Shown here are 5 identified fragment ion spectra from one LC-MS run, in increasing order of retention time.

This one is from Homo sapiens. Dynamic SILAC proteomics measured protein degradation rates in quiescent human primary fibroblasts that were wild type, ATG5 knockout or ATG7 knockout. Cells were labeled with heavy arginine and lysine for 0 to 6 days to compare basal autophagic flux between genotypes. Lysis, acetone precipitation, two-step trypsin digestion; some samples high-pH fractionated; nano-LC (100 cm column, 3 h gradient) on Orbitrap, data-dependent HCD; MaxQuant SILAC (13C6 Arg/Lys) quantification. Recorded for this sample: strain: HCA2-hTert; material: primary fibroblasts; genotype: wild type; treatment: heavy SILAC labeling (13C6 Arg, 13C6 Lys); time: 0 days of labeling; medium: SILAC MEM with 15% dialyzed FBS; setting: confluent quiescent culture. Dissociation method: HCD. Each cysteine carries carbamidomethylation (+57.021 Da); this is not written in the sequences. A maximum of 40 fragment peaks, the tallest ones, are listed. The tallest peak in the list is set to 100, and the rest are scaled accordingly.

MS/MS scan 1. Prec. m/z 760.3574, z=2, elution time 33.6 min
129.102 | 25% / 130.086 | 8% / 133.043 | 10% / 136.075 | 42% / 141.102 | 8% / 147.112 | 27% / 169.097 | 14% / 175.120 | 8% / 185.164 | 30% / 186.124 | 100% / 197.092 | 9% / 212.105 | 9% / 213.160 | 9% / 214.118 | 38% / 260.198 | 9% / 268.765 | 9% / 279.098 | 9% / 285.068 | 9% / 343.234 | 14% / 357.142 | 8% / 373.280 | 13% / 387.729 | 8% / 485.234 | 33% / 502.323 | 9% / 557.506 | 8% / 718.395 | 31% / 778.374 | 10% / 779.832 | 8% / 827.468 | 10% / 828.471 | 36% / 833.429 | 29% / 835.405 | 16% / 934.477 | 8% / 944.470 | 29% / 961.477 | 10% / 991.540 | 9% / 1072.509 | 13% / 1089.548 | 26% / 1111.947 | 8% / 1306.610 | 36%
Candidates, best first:
- NVGCQQDSEELLK, probability 99%
Fragment ions: {"y1-H2O": 129.102, "y1-NH3": 130.086, "imm(C(cam))": 133.043, "y1": 147.112, "a2": 186.124, "b2-NH3": 197.092, "b2": 214.118, "y2": 260.198, "y3": 373.280, "y4": 502.323, "y6": 718.395, "y7": 833.429, "y8-NH3": 944.470, "y8": 961.477, "y9-NH3": 1072.509, "y9": 1089.548, "y11": 1306.610}

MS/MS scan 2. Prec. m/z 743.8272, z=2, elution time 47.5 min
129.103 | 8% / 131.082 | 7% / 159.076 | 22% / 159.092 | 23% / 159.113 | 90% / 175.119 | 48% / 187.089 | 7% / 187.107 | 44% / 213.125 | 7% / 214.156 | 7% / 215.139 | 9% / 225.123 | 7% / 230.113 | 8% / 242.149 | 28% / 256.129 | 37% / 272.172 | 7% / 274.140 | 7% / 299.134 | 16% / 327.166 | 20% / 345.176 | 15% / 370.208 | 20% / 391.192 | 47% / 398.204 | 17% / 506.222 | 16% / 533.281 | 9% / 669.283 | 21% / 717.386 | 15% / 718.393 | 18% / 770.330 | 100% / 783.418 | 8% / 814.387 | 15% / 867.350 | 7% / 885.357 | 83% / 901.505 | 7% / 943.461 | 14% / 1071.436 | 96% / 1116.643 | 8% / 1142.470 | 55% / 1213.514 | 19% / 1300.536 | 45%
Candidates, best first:
- SVSAAWDTYDTDR, probability 99%
Fragment ions: {"internal-SA-CO": 131.082, "internal-SA": 159.076, "imm(W)": 159.092, "a2": 159.113, "y1": 175.119, "b2": 187.107, "internal-SAA": 230.113, "b3-H2O": 256.129, "b3": 274.140, "b4-H2O": 327.166, "b4": 345.176, "y3": 391.192, "b5-H2O": 398.204, "y4": 506.222, "y5": 669.283, "y6": 770.330, "y7-H2O": 867.350, "y7": 885.357, "y8": 1071.436, "y9": 1142.470, "y10": 1213.514, "y11": 1300.536}

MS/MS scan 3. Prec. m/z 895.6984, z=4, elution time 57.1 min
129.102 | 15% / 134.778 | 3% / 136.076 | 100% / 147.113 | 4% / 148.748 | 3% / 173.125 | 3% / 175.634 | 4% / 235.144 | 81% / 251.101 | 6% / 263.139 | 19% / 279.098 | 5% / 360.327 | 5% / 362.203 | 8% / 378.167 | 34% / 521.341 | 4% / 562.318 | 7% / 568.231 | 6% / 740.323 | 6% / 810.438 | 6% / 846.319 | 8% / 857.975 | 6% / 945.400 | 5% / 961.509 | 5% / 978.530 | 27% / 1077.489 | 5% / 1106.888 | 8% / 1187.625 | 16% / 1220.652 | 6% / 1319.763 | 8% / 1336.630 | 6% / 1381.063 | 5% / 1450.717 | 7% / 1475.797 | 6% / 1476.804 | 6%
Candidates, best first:
- YVDYVNCGHVTAYGPGLTHGVVNKPATFTVNTK, probability 90%
Fragment ions: {"y1-H2O": 129.102, "imm(Y)": 136.076, "y1": 147.113, "a2": 235.144, "internal-DY-CO": 251.101, "b2": 263.139, "internal-DY": 279.098, "y3": 362.203, "b3": 378.167, "y5": 562.318, "y7": 810.438, "y9-NH3": 961.509, "y9": 978.530, "y11": 1220.652, "y14": 1475.797, "y14 M+1": 1476.804}

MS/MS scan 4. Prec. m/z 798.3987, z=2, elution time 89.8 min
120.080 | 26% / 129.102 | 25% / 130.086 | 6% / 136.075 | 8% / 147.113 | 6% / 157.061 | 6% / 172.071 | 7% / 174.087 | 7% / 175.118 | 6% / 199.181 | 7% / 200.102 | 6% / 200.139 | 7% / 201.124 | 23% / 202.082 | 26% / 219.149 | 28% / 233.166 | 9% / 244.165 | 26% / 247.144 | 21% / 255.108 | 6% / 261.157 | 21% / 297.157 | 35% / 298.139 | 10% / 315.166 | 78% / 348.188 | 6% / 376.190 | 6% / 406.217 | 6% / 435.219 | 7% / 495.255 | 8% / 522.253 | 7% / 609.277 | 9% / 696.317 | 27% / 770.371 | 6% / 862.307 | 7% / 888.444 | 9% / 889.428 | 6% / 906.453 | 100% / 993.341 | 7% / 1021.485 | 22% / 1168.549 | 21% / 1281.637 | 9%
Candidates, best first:
- NSLLFDPLSSSSSNK, probability 99%
Fragment ions: {"imm(F)": 120.080, "y1-H2O": 129.102, "y1-NH3": 130.086, "y1": 147.113, "a2": 174.087, "internal-SL": 201.124, "b2": 202.082, "y2": 261.157, "b3-H2O": 297.157, "b3-NH3": 298.139, "b3": 315.166, "y3": 348.188, "internal-LFD": 376.190, "y4": 435.219, "y5": 522.253, "y6": 609.277, "y7": 696.317, "b7-NH3": 770.371, "y9-H2O": 888.444, "y9-NH3": 889.428, "y9": 906.453, "y10": 1021.485, "y11": 1168.549, "y12": 1281.637}

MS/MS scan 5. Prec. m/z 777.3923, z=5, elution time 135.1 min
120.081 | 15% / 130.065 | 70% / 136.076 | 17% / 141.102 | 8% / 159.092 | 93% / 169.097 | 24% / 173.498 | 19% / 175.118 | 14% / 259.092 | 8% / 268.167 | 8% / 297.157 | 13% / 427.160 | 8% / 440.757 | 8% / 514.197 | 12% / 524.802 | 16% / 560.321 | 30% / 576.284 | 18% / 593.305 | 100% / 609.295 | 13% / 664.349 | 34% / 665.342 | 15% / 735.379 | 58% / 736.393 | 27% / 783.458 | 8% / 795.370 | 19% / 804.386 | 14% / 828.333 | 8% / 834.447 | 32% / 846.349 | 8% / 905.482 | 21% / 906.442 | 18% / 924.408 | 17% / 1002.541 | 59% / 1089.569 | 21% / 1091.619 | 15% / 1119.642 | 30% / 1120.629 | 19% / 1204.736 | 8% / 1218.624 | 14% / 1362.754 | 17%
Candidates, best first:
- EEWSQWLGGSSWPGYVRPLPPAAIESPAVAAPAYSR, probability 90%
Fragment ions: {"imm(Y)": 136.076, "internal-PA-CO": 141.102, "imm(W)": 159.092, "internal-PA": 169.097, "y1": 175.118, "b2": 259.092, "internal-PAV": 268.167, "y5++": 297.157, "b3-H2O": 427.160, "b4-H2O": 514.197, "y5-NH3": 576.284, "y5": 593.305, "y6": 664.349, "y7": 735.379, "b6-H2O": 828.333, "y8": 834.447, "b6": 846.349, "y9": 905.482, "y10": 1002.541, "y11": 1089.569, "y12": 1218.624}